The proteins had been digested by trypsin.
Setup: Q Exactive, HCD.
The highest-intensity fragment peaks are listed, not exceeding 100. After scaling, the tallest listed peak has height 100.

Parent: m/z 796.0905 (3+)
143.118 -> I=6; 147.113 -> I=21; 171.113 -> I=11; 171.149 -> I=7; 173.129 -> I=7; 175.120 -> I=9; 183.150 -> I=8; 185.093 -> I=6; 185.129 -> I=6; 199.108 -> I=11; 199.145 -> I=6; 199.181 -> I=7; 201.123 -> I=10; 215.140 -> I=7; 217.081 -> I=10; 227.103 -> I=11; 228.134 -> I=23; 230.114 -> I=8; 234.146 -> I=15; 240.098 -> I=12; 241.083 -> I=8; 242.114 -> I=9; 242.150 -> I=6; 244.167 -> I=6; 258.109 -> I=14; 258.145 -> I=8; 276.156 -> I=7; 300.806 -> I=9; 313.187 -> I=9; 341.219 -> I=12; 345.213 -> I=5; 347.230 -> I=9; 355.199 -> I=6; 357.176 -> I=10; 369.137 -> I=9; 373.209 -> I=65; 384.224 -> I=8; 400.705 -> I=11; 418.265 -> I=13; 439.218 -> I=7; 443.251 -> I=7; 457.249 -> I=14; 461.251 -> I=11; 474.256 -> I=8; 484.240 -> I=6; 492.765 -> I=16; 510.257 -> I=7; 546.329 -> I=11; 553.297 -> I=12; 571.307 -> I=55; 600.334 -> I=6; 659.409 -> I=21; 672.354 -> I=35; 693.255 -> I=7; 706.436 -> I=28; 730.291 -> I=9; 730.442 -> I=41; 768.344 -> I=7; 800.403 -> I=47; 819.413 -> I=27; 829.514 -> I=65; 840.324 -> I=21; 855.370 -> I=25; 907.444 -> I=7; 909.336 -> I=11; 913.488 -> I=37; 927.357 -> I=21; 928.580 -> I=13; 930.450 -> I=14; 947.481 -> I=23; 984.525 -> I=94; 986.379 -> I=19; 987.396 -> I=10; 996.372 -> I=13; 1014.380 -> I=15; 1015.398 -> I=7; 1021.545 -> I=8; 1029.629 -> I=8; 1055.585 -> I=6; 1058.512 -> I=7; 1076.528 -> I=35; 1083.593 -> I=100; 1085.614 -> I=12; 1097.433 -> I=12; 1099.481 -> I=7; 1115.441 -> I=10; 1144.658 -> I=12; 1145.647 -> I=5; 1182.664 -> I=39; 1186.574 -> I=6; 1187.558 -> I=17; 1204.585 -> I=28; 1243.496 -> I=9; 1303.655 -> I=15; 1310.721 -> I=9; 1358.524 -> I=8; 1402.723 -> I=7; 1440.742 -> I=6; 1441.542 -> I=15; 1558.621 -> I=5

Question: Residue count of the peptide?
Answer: Residue count: 21.

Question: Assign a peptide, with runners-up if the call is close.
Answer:
1) [-17.0265]-QVIHPNQIAVVQEQFTPTPEK (prob. 90%)

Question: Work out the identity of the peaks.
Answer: 147.113 -> y1, 276.156 -> y2, 373.209 -> y3, 474.256 -> y4, 571.307 -> y5, 947.481 -> y8, 1076.528 -> y9, 1204.585 -> y10, 1303.655 -> y11, 1402.723 -> y12, 461.251 -> b4, 672.354 -> b6, 800.403 -> b7, 400.705 -> b7(2+), 913.488 -> b8, 457.249 -> b8(2+), 984.525 -> b9, 492.765 -> b9(2+), 1083.593 -> b10, 1182.664 -> b11, 1310.721 -> b12, 258.145 -> y2-H2O, 355.199 -> y3-H2O, 553.297 -> y5-H2O, 930.450 -> y8-NH3, 1058.512 -> y9-H2O, 1186.574 -> y10-H2O, 1187.558 -> y10-NH3, 143.118 -> internal-AV-CO, 171.113 -> internal-AV, 171.149 -> internal-VV-CO, 185.129 -> internal-IA, 199.108 -> internal-TP, 199.145 -> internal-VV, 227.103 -> internal-PE, 228.134 -> internal-VQ, 230.114 -> internal-QE-CO, 240.098 -> internal-QE-H2O, 242.150 -> internal-QI, 258.109 -> internal-QE, 313.187 -> internal-QIA, 357.176 -> internal-VQE

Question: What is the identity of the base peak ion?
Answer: m/z 1083.593 = b10; the first 10 residues (QVIHPNQIAV), charge 1+.

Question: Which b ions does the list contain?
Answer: b4, b6, b7, b8, b9, b10, b11 and b12.